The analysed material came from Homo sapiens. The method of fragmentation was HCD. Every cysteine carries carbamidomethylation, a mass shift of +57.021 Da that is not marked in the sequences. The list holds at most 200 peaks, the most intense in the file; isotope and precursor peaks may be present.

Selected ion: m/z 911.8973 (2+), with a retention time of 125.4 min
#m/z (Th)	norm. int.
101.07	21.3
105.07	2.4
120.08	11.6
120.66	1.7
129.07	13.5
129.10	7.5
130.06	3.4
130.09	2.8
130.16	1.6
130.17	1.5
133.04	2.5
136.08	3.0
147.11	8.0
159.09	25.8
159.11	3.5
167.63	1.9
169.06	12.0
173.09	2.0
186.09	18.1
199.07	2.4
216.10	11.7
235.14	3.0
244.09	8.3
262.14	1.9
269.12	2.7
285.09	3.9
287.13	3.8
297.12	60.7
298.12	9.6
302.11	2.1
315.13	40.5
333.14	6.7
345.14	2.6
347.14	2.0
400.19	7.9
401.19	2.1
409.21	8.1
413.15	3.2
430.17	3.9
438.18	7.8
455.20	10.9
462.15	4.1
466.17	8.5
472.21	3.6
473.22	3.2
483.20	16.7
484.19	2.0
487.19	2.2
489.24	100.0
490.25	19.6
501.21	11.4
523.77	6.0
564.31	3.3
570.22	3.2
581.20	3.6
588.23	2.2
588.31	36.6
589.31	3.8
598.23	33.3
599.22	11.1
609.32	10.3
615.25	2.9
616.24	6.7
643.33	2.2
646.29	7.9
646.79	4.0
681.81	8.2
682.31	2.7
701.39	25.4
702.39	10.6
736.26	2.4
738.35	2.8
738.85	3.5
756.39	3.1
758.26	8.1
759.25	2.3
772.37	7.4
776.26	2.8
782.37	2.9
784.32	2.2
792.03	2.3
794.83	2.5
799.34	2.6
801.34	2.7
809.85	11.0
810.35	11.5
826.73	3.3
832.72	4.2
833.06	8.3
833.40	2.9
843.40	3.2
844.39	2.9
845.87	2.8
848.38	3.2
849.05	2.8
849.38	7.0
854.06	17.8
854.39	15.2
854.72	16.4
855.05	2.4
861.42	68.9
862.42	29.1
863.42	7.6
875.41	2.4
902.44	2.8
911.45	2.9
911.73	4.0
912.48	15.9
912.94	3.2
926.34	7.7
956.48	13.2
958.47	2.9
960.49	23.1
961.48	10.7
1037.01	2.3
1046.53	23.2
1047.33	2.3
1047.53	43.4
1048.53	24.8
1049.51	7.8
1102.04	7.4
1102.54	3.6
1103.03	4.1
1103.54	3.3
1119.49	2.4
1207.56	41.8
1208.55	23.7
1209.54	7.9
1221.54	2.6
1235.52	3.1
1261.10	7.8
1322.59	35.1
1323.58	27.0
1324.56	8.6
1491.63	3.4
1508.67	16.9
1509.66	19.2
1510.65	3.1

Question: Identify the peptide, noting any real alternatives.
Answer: EGQWDCSVCLVRNEA (0.99)

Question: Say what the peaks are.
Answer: 333.14 y3+, 489.24 y4+, 588.31 y5+, 701.39 y6+, 861.42 y7+, 960.49 y8+, 1047.53 y9+, 1207.56 y10+, 1322.59 y11+, 1508.67 y12+, 315.13 b3+, 501.21 b4+, 616.24 b5+, 776.26 b6+, 472.21 y4-NH3+, 1491.63 y12-NH3+, 809.85 y13-H2O++, 169.06 b2-H2O+, 297.12 b3-H2O+, 483.20 b4-H2O+, 598.23 b5-H2O+, 758.26 b6-H2O+, 759.25 b6-NH3+, 287.13 a3+, 186.09 int. GQ, 216.10 int. NE-CO, 244.09 int. NE, 347.14 int. CSV, 400.19 int. RNE, 430.17 int. QWD, 462.15 int. WDC, 101.07 imm(Q), 133.04 imm(C(cam)), 159.09 imm(W), 298.12 b3-H2O+ M+1, 490.25 y4+ M+1, 589.31 y5+ M+1, 702.39 y6+ M+1, 810.35 y13-H2O++ M+1, 862.42 y7+ M+1, 1048.53 y9+ M+1, 1208.55 y10+ M+1, 1323.58 y11+ M+1, 1509.66 y12+ M+1

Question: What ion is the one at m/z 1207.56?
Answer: The ion y10+ accounts for m/z 1207.56: the last 10 residues (CSVCLVRNEA), charge 1+.

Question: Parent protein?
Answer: E3 SUMO-protein ligase RanBP2 (RANBP2, P49792), residues 1607 to 1621.

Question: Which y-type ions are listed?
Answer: y3, y4, y5, y6, y7, y8, y9, y10, y11 and y12.

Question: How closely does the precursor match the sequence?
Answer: Using the theoretical m/z of 911.8960, one obtains an error of +1.4 ppm.